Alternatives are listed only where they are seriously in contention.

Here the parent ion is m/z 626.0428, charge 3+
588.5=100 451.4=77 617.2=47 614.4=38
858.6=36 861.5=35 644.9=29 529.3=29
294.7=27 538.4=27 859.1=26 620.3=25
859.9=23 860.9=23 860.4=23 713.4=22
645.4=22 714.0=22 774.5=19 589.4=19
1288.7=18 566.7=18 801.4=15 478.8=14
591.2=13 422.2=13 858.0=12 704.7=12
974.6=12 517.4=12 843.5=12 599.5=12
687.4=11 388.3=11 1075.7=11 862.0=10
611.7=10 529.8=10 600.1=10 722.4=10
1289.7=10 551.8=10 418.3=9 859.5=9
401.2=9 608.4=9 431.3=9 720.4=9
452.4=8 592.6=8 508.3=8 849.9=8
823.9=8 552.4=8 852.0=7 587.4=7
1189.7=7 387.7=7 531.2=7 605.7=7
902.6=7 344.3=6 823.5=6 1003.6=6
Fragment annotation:
- 294.7: y2(2+)
- 344.3: y3(2+)
- 387.7: b4(2+)
- 401.2: y4(2+)
- 418.3: b1
- 422.2: b5-H2O(2+)
- 431.3: b5(2+)
- 451.4: y1
- 452.4: y1 M+1
- 478.8: b6-H2O(2+)
- 508.3: y6(2+)
- 517.4: b2
- 529.3: b7-H2O(2+)
- 538.4: b7(2+)
- 551.8: y7(2+)
- 588.5: y2
- 589.4: y2 M+1
- 620.3: precursor-H2O(3+)
- 644.9: b9(2+)
- 645.4: b3
- 687.4: y3
- 713.4: b10(2+)
- 774.5: b4
- 801.4: y4
- 861.5: b5
- 902.6: y5
- 974.6: b6
- 1075.7: b7
- 1189.7: b8
- 1288.7: b9
- 1289.7: b9 M+1
Proposed peptide: [TMTpro]-LVQESLTNVHK[TMTpro]
Match confidence: 99%
Modifications: a TMTpro tag on the N-terminus and a TMTpro tag on K11
Molecular formula: C71[13C]14H144N18[15N]4O24
Theoretical neutral mass: 1875.1075 Da
Share of listed intensity explained: 57%
Cleavages seen: 10 of 10
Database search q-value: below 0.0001
Source protein: histidine kinase (KY5_0643c, A0A291Q1P7)
Location: 344-354
Species: Streptomyces formicae
Measured neutral mass: 1875.107 Da

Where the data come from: Species: Streptomyces formicae. Recorded for this sample: material: whole-cell biomass; medium: SFM agar; time: 5 days growth. The protein sample was treated with trypsin for digestion. The spectra come from Orbitrap Eclipse, and fragmentation was by CID. Fragments were measured at unit resolution, so match them within 0.5 m/z.